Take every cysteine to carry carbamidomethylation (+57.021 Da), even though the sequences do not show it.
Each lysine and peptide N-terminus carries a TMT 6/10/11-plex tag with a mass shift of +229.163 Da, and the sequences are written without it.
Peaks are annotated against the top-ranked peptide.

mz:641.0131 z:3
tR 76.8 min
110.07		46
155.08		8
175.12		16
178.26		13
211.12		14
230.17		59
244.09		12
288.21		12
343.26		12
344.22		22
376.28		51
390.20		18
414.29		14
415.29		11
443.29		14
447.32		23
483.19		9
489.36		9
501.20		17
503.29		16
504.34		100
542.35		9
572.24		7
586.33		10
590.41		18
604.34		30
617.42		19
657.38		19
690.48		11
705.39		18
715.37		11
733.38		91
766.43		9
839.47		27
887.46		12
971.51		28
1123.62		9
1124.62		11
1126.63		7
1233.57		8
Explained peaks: 376.28 [y1 +K], 447.32 [y2 +A], 504.34 [y3 +G], 617.42 [y4 +L], 390.20 [b1 +C], 503.29 [b2 +L], 604.34 [b3 +T], 733.38 [b4 +E], 887.46 [b6 +PG], 1233.57 [b10], 586.33 [b3-H2O], 715.37 [b4-H2O], 705.39 [a4], 155.08 [internal PG], 501.20 [internal PGSGSD], 230.17 [intact tag]
Suggested sequence: CLTEPGSGSDALGAK, confident, 99%
Calculated mass: 1920.0028 Da
Error: +7.6 ppm
Explained intensity: 58%
Cleavages seen: 10 of 14
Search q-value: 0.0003
Protein match: Acyl-CoA dehydrogenase domain protein (Dhaf_4530, B8FWN3)
Location: 147-161
Protein's organism: Desulfitobacterium hafniense
Precursor neutral mass: 1920.017 Da
Order taken from the database: P5-G6, S7-D10

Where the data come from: Taxon: Desulfitobacterium hafniense DCB-2. The protease here was trypsin. Fragmentation was carried out by HCD, with Orbitrap Fusion Lumos as the instrument.